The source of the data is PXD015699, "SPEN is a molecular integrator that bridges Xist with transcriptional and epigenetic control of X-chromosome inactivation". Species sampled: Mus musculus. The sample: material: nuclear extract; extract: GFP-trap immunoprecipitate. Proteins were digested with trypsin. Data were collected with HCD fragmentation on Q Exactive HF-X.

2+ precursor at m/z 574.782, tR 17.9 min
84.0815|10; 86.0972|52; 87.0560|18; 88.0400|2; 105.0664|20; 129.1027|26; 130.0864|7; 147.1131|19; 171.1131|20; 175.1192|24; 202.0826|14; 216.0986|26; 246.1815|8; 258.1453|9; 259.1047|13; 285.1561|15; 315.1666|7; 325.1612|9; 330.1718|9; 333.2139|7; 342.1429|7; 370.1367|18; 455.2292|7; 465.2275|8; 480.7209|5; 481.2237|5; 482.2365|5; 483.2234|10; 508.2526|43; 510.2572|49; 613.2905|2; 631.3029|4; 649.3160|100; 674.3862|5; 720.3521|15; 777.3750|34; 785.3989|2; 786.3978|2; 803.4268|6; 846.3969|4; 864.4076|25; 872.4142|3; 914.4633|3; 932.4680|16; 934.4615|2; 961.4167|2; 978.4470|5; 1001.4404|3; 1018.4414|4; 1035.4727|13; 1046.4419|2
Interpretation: LGNSGAPSSSSGK
Probability: 0.99
Other candidates: none in contention
Modified residues: none; Elemental formula: C45H77N15O20; Monoisotopic mass: 1147.5469 Da; Share of listed intensity explained: 65%; Bonds covered: 8 of 12; From protein: MAX gene-associated protein (Mga, A2AWL7); Protein positions: 2991-3003; Order not fixed by the main ion series: P7-S8, S9-G12
Peak assignments: y1 = 147.1131, y5 = 465.2275, y7 = 649.3160, y7^2 = 325.1612, y8 = 720.3521, y9 = 777.3750, y10 = 864.4076, y11 = 978.4470, y12 = 1035.4727, b2 = 171.1131, b3 = 285.1561, y1-H2O = 129.1027, y1-NH3 = 130.0864, y7-H2O = 631.3029, y10-H2O = 846.3969, y11-NH3 = 961.4167, y11-H2O^2 = 480.7209, y12-NH3 = 1018.4414, b6-H2O = 482.2365, b6-NH3 = 483.2234, int NS = 202.0826, int SGA = 216.0986, int GNS = 259.1047, K-NH3 immonium = 84.0815, L/I immonium = 86.0972, N immonium = 87.0560, y11-H2O^2 13C = 481.2237